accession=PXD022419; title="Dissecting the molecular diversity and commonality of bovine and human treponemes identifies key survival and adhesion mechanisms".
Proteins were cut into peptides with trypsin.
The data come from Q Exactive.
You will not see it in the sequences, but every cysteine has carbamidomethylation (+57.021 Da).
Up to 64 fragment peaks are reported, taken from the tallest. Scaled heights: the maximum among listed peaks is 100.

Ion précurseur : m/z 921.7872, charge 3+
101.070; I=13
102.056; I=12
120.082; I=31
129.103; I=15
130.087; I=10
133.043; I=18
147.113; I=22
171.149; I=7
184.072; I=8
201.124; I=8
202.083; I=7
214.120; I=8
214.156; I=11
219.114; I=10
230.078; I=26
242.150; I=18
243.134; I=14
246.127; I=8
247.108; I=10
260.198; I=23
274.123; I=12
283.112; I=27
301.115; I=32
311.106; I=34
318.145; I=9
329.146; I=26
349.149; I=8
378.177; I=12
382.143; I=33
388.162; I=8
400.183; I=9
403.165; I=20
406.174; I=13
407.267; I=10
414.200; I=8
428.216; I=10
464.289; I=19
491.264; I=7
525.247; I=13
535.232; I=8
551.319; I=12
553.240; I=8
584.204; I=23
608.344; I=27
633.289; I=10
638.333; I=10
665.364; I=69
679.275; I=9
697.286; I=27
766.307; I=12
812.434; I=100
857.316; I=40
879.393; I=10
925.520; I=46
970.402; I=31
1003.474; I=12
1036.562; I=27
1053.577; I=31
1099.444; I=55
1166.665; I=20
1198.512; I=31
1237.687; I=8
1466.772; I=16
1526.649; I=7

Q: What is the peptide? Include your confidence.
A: M(ox)YASDICLEVVNDALQIFGGSGFLK (0.99)

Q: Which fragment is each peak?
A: 101.07 [immonium Q] | 102.06 [immonium E] | 120.08 [immonium F] | 129.10 [y(1)-H2O+] | 130.09 [y(1)-NH3+] | 133.04 [immonium C(cam)] | 147.11 [y(1)+] | 184.07 [internal GGS-H2O] | 202.08 [internal GGS] | 214.12 [internal VN] | 214.16 [internal LQ-CO] | 230.08 [internal ND] | 242.15 [internal LQ] | 243.13 [internal LE] | 246.13 [internal IC-CO] | 247.11 [b(2)-CH4SO+] | 260.20 [y(2)+] | 274.12 [internal IC] | 283.11 [a(2)+] | 301.12 [internal NDA] | 311.11 [b(2)+] | 318.15 [b(3)-CH4SO+] | 329.15 [internal VND] | 349.15 [internal FGGS] | 382.14 [b(3)+] | 400.18 [internal VNDA] | 403.17 [internal CLE] | 407.27 [y(3)+] | 414.20 [internal NDAL] | 428.22 [internal VVND] | 464.29 [y(4)+] | 551.32 [y(5)+] | 584.20 [b(5)+] | 608.34 [y(6)+] | 633.29 [b(6)-CH4SO+] | 665.36 [y(7)+] | 679.28 [b(6)-H2O+] | 697.29 [b(6)+] | 812.43 [y(8)+] | 857.32 [b(7)+] | 925.52 [y(9)+] | 970.40 [b(8)+] | 1036.56 [y(10)-NH3+] | 1053.58 [y(10)+] | 1099.44 [b(9)+] | 1166.67 [y(11)+] | 1198.51 [b(10)+] | 1237.69 [y(12)+] | 1466.77 [y(14)+] | 1526.65 [b(13)+]

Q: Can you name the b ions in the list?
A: b2, b3, b5, b6, b7, b8, b9, b10 and b13.

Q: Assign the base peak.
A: Peak m/z 812.434 -> y(8)+: the last 8 residues (FGGSGFLK), charge 1+.

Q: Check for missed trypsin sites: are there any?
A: None present.

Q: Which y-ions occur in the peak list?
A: y1, y2, y3, y4, y5, y6, y7, y8, y9, y10, y11, y12 and y14.